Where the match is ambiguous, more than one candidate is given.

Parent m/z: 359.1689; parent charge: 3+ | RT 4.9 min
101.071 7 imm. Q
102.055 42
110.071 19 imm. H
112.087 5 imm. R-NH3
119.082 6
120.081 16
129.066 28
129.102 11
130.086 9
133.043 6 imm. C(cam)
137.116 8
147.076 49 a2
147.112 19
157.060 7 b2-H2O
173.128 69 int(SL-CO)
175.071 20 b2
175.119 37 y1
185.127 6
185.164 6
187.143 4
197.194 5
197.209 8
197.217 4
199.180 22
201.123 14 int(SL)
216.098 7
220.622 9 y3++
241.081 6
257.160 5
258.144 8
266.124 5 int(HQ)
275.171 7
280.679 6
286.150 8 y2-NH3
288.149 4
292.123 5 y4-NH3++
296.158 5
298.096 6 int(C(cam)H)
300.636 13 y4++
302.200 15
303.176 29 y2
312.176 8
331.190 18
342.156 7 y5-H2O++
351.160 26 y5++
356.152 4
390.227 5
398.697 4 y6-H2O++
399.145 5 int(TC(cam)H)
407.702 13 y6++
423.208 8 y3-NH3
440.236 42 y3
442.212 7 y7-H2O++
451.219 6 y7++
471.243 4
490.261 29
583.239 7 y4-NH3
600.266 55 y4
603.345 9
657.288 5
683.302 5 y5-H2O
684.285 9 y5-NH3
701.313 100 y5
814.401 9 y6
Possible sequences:
  SSSLTC(cam)HQR | 0.99
Molecular formula: C41H70N16O16S; Calculated monoisotopic mass: 1074.4876 Da; Share of listed intensity explained: 64%; Backbone bonds with an ion: 7 of 8; Taxon: Homo sapiens; Measured neutral mass: 1074.485 Da; Residues the ladder does not order: none

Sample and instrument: Origin (species): Homo sapiens. Recorded for this sample: strain: HEK293; material: cells; extract: total proteome; method: SILAC labelling; fraction: 03. Proteolysis was carried out with trypsin. Fragmentation = HCD.